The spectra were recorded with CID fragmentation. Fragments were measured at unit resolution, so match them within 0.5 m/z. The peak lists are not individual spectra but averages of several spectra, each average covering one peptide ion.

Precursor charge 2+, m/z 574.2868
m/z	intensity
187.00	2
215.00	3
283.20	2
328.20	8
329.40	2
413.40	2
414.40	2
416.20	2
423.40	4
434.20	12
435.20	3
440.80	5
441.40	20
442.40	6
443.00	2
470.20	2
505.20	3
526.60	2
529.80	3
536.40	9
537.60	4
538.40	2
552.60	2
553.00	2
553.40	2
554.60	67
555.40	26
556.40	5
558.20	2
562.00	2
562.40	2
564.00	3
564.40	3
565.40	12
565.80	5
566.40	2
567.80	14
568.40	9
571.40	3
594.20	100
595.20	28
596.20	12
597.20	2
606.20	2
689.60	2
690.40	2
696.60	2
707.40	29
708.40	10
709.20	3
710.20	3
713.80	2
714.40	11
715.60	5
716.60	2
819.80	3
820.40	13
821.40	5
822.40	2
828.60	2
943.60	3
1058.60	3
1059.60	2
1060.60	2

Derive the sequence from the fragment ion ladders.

With m/z 574.2868 and charge 2+, the precursor has a neutral mass of 1146.559 Da.

From a start of water plus a proton (19.018), the y ions read from the C-terminal end:
y ion 434.20: +415.18 = an open gap
y ion 594.20: +160.00 = a gap (could be C + G, in either order)
y ion 707.40: +113.20 = L/I
y ion 820.40: +113.00 = L/I
Final y -> MH+: 327.17 = an open gap

b series (read from the N-terminus; start 1.007, a proton):
b ion 328.20: +327.19 = an open gap
b ion 441.40: +113.20 = L/I
b ion 554.60: +113.20 = L/I
b ion 714.40: +159.80 = a gap (could be C + G, in either order)
b ion 828.60: +114.20 = tentatively N, or G + G
b ion 943.60: +115.00 = D
b ion 1058.60: +115.00 = D
Gap from the last b ion to MH+ - H2O: 70.96 = A

Partial sequence: [327.19 Da]LL[159.80 Da][114.20 Da]DDA. Leu and Ile weigh the same, so both are written L.

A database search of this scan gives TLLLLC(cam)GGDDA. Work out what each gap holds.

TLL weighs 327.216, for the gap of 327.19.
C(cam) weighs 160.031, for the gap of 159.80.
GG weighs 114.043, for the gap of 114.20.
Whole peptide: calculated 1146.559 Da, measured 1146.559.

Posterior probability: 0.99
Fragment matches: b3 (328.20); a4 (413.40); b4-H2O (423.40); y5 (434.20); y5 iso1 (435.20); b4 (441.40); b4 iso1 (442.40); b5-H2O (536.40); b5 (554.60); b5 iso1 (555.40); parent-H2O 2+ (565.40); y6 (594.20); y6 iso1 (595.20); y7 (707.40); y7 iso1 (708.40); b6 (714.40); b6 iso1 (715.60); y8 (820.40); y8 iso1 (821.40); b8 (828.60); b9 (943.60); b10 (1058.60); b10 iso1 (1059.60)